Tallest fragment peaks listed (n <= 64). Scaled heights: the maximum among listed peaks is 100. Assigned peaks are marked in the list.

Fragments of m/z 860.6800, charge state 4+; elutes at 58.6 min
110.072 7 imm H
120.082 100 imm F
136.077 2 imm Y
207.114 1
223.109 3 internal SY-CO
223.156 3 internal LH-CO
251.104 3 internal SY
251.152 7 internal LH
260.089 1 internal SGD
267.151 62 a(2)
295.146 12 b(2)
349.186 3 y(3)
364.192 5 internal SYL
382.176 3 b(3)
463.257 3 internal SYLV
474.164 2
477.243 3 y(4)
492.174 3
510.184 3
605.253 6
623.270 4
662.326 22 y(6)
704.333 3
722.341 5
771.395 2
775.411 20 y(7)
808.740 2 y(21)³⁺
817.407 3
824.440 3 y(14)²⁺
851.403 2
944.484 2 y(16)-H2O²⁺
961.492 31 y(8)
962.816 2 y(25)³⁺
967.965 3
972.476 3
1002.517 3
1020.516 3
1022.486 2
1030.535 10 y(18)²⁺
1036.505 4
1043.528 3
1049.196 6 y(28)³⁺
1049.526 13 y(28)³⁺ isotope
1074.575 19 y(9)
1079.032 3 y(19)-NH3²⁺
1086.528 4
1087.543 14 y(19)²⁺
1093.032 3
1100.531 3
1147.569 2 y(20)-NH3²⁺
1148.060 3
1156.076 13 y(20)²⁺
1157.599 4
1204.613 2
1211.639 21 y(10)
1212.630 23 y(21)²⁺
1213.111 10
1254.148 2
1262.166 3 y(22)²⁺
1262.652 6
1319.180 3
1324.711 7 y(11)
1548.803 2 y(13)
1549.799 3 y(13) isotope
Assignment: FFSGDSYLVLHNGPEEVSHLHLWIGQQSSR
ID confidence: near certain
Elemental formula: C156H227N43O46 | Calculated mass: 3438.6745 Da | Error: +4.8 ppm | Organism: Homo sapiens | Neutral mass: 3438.691 Da | Order taken from the database: G4-D5, S6-L8, G13-E16, S18-H19, G25-Q26, S28-R30

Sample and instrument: The sample derives from Homo sapiens. Ions fragmented via HCD.